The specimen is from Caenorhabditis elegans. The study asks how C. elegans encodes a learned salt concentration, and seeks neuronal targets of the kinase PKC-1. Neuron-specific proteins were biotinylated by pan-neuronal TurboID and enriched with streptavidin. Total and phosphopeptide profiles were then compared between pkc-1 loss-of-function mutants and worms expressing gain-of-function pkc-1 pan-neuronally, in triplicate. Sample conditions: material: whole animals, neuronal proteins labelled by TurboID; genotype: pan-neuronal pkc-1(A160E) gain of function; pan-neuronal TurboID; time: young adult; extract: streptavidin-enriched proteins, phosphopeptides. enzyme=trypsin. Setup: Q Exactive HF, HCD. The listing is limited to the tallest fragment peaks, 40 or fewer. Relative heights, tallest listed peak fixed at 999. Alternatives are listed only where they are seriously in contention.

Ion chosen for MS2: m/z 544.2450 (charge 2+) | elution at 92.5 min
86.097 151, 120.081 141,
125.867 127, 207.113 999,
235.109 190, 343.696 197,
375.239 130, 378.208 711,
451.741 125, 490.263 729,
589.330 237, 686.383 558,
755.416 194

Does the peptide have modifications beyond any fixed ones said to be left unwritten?
Yes - phosphorylation on S3.

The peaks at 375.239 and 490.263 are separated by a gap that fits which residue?
That is a gap of 115.024, so it matches aspartate (D) (residue mass 115.027).

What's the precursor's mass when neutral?
Evaluating 2 × (m/z − 1.00728) gives 1086.475 Da.

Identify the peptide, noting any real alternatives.
1) SFS[Phospho]PVDSLR | 99%

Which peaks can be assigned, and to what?
207.113 a2
490.263 y4
378.208 y7-H3PO4²⁺
686.383 y6
589.330 y5
343.696 y6²⁺
755.416 y7-H3PO4
235.109 b2
86.097 Imm-L/I
120.081 Imm-F
375.239 y3
451.741 y8-H3PO4²⁺

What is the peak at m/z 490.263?
What appears at m/z 490.263 is y4, namely the last 4 residues (DSLR), charge 1+.